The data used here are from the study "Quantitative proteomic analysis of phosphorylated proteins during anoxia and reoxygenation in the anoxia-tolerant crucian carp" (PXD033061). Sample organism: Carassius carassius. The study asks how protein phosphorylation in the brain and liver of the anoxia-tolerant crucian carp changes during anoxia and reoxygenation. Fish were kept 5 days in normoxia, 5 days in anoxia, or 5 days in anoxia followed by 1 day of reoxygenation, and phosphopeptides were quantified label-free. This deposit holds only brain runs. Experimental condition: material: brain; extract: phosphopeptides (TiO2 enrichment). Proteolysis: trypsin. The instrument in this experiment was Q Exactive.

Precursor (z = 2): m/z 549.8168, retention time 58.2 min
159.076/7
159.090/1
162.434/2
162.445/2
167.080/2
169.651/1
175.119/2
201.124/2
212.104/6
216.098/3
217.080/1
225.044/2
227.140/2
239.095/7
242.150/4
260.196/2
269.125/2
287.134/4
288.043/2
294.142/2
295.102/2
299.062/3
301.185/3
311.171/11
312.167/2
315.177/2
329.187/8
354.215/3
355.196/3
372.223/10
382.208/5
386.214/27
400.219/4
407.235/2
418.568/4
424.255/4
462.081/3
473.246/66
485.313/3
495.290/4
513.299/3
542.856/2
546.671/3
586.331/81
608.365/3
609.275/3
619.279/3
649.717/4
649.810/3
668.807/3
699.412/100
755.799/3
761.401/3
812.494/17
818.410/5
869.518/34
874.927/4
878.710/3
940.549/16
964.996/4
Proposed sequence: ASAGLLLSGPGR
Posterior probability: 99%
Formula: C47H83N15O15
Calculated mass: 1097.6193 Da
Mass error: -0.2 ppm
Bonds covered: 8 of 11
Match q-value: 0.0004
Measured neutral mass: 1097.619 Da
Peak assignments: 159.08 (b(2)), 175.12 (y(1)), 201.12 (int(LS)), 212.10 (b(3)-H2O), 216.10 (int(SAG)), 242.15 (int(AGL)), 269.13 (b(4)-H2O), 287.13 (b(4)), 312.17 (y(3)-NH3), 355.20 (int(LSGP)), 372.22 (a(5)), 382.21 (b(5)-H2O), 386.21 (y(4)), 400.22 (b(5)), 473.25 (y(5)), 495.29 (b(6)-H2O), 513.30 (b(6)), 586.33 (y(6)), 699.41 (y(7)), 812.49 (y(8)), 869.52 (y(9)), 940.55 (y(10))